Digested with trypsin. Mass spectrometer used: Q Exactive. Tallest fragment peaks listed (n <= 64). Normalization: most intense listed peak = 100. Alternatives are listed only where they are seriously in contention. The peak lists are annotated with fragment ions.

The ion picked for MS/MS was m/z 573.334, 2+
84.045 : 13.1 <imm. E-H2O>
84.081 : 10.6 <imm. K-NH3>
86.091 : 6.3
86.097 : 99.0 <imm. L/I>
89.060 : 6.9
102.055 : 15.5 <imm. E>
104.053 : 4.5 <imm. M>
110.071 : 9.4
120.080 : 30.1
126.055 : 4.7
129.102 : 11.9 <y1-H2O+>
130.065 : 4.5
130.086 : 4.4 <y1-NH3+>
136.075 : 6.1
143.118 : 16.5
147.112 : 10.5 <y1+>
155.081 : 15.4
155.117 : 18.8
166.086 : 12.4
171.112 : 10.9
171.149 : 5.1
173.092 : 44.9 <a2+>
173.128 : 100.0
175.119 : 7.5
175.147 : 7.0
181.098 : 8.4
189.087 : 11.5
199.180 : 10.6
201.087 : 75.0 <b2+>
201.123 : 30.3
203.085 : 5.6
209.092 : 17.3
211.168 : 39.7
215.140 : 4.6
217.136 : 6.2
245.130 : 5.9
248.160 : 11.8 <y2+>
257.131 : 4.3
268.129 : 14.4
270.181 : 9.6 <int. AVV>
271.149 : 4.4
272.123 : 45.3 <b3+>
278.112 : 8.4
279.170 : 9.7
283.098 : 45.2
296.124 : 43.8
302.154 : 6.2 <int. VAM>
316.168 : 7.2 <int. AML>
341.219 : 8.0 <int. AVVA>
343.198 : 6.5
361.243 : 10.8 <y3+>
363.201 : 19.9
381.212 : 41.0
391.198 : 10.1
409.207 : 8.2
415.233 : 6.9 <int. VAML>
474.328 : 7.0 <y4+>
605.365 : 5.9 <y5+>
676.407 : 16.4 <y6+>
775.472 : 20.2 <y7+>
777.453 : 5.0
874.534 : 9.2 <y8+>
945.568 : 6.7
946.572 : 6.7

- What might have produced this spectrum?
  * AEAVVAMLLTK (confidence 99%)

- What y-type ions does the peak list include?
  y1, y2, y3, y4, y5, y6, y7 and y8.

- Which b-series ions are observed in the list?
  b2 and b3.

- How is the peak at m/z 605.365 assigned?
  The signal at m/z 605.365 corresponds to y5+, namely the last 5 residues (MLLTK), charge 1+.

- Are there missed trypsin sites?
  None were missed.